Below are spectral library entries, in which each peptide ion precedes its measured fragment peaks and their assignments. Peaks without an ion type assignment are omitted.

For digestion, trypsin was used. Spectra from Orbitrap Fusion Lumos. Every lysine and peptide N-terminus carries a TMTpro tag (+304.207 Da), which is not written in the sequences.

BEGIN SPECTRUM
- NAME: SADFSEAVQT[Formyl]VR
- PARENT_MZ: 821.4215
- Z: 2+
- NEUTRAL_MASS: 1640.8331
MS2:
257.160 : 5 y2-17
274.187 : 4 y2
288.118 : 3 int SEA
305.214 : 7 cleaved tag
357.175 : 3 int VQT[Formyl]
364.252 : 2 a1
385.218 : 4 y3-18
392.246 : 24 b1
403.231 : 4 y3
435.289 : 3 a2
463.283 : 8 b2
514.260 : 7 y4-17
531.287 : 5 y4
578.310 : 47 b3
613.328 : 3 y5-17
630.356 : 7 y5
697.381 : 2 a4
701.393 : 40 y6
725.379 : 13 b4
794.399 : 6 b5-18
812.415 : 23 b5
830.435 : 6 y7
913.455 : 5 a6
917.470 : 13 y8
923.435 : 4 b6-18
941.453 : 28 b6
984.493 : 3 a7
1012.490 : 39 b7
1047.516 : 2 y9-17
1064.535 : 100 y9
1111.556 : 18 b8
1162.537 : 4 y10-17
1179.565 : 15 y10
1211.626 : 2 a9
1239.615 : 4 b9
1250.596 : 21 y11
1368.658 : 3 b10
END SPECTRUM
Match confidence: fairly confident

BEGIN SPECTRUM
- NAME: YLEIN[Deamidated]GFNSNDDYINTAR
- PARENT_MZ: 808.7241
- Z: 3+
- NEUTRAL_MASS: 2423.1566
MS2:
120.080 : 31 imm(F)
202.082 : 5 int NS
246.156 : 6 y2
262.117 : 5 int FN
305.214 : 13 cleaved tag
320.122 : 3 int N[Deamidated]GF
345.103 : 3 int NDD
347.203 : 9 y3
440.283 : 6 a1
444.221 : 5 y4-17
461.245 : 36 y4
468.277 : 35 b1
574.328 : 27 y5
581.361 : 35 b2
682.407 : 13 a3
710.403 : 100 b3
737.391 : 36 y6
823.485 : 38 b4
852.418 : 23 y7
938.516 : 6 b5
967.438 : 22 y8
967.545 : 5 a6
995.532 : 30 b6
1064.465 : 4 y9-17
1081.487 : 20 y9
1114.610 : 6 a7
1142.606 : 5 b7
1150.507 : 3 y10-18
1151.502 : 4 y10-17
1168.521 : 25 y10
1264.546 : 4 y11-18
1265.535 : 10 y11-17
1282.557 : 13 y11
1584.648 : 4 y14-17
1601.670 : 4 y14
END SPECTRUM
Match confidence: confident

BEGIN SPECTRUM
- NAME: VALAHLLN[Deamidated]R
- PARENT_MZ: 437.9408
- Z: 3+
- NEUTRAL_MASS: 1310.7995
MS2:
110.071 : 66 imm(H)
175.118 : 41 y1
209.103 : 11 int AH
223.154 : 17 int HL-28
251.150 : 16 int HL
305.216 : 17 cleaved tag
327.190 : 47 y5^2+
376.287 : 13 a1
398.754 : 15 b5^2+
403.228 : 49 y3
404.282 : 53 b1
475.318 : 100 b2
516.312 : 91 y4
588.401 : 56 b3
653.373 : 38 y5
659.440 : 86 b4
724.408 : 36 y6
908.530 : 35 y8
END SPECTRUM
Match confidence: fairly confident

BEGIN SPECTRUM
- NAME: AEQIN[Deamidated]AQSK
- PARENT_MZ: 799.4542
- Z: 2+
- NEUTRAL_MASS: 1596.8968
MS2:
305.215 : 15 cleaved tag
348.256 : 8 a1
376.250 : 33 b1
451.320 : 25 y1
505.294 : 38 b2
538.351 : 37 y2
605.356 : 14 a3
633.351 : 57 b3
649.385 : 12 y3-17
666.411 : 15 y3
718.442 : 15 a4
737.447 : 100 y4
746.437 : 54 b4
790.452 : 10 precursor-18^2+
790.947 : 13 precursor-17^2+
852.473 : 80 y5
861.463 : 59 b5
932.503 : 17 b6
965.554 : 12 y6
1060.557 : 17 b7
1093.619 : 11 y7
1222.666 : 10 y8
END SPECTRUM
Match confidence: confident